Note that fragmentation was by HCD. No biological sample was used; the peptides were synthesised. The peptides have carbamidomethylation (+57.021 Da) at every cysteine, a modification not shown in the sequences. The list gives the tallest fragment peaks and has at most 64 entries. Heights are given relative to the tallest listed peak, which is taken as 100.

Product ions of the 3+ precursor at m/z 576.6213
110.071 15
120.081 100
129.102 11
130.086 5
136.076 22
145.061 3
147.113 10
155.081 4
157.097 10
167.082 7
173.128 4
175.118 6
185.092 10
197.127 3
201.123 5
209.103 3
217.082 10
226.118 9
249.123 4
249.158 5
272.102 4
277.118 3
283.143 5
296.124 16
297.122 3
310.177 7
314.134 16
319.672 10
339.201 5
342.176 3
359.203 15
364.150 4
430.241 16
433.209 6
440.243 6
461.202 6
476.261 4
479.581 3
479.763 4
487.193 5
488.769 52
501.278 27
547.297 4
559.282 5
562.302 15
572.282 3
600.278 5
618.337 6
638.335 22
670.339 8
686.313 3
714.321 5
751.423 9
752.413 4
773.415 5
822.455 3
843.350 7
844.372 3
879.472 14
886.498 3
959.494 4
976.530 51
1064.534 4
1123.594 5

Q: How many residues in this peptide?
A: 17 residues long.

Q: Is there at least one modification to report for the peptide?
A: Modifications to report: none.

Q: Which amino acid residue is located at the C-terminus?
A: R, arginine.

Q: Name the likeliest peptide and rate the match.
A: SGFPSEFPGALHAAPSR
Est. probability: 99%
Lower-ranked matches: none found

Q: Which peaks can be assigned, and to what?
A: [(120.081, "F immonium"), (488.769, "y10++"), (976.530, "y10"), (501.278, "y5"), (638.335, "y6"), (314.134, "int(PSE)"), (296.124, "int(PSE-H2O)"), (430.241, "y4"), (562.302, "y11++"), (110.071, "H immonium"), (359.203, "y3"), (879.472, "y9"), (157.097, "int(PS-CO)"), (217.082, "int(SE)"), (185.092, "int(PS)"), (319.672, "y6++"), (751.423, "y7"), (226.118, "int(PGA)"), (670.339, "y13++"), (167.082, "int(PS-H2O)"), (175.118, "y1"), (440.243, "y9++"), (461.202, "int(FPSE)"), (1123.594, "y11"), (339.201, "int(PGAL)"), (249.123, "int(EF-CO)"), (476.261, "int(PGALH)"), (155.081, "int(PG)"), (547.297, "int(PGALHA)"), (479.763, "y10-H2O++"), (364.150, "int(SEF)"), (342.176, "y3-NH3"), (822.455, "y8"), (209.103, "int(HA)"), (479.581, "y14+++"), (277.118, "int(EF)"), (145.061, "b2")]